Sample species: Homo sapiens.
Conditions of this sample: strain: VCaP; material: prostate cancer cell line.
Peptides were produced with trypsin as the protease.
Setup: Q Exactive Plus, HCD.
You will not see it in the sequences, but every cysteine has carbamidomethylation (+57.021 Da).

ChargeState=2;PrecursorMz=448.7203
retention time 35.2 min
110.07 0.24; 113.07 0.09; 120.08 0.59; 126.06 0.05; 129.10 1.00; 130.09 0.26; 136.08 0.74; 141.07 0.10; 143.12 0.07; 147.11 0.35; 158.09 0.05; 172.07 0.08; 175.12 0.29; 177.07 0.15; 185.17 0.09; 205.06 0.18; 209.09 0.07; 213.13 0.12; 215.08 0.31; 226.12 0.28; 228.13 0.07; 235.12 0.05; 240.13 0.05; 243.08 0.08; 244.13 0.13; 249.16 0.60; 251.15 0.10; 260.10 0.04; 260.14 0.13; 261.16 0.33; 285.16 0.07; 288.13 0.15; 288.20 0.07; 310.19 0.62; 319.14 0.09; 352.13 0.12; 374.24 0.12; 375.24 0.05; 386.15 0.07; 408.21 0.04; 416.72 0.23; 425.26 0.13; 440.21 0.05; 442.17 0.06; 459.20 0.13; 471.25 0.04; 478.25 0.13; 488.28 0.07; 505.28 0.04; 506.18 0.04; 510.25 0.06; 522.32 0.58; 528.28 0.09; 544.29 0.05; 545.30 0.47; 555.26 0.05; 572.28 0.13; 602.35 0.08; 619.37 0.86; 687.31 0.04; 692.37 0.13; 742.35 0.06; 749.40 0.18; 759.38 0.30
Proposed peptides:
- M[+15.9949]GFGNLNK (prob. 0.99)
Molecular formula: C38H61N11O12S | Bonds covered: 7 of 7 | Protein: Lysine-specific histone demethylase 1A (KDM1A, O60341) | Residues: 654-661 | Measured neutral mass: 895.426 Da
Explained peaks: 147.11 [y1+] | 261.16 [y2+] | 374.24 [y3+] | 488.28 [y4+] | 545.30 [y5+] | 692.37 [y6+] | 749.40 [y7+] | 205.06 [b2+] | 352.13 [b3+] | 129.10 [y1-H2O+] | 130.09 [y1-NH3+] | 244.13 [y2-NH3+] | 528.28 [y5-NH3+] | 141.07 [b2-CH4SO+] | 288.13 [b3-CH4SO+] | 459.20 [b5-CH4SO+] | 506.18 [b5-NH3+] | 572.28 [b6-CH4SO+] | 177.07 [a2+] | 416.72 [p-CH4SO++] | 440.21 [p-NH3++] | 285.16 [internal GNL] | 319.14 [internal FGN] | 120.08 [imm. F]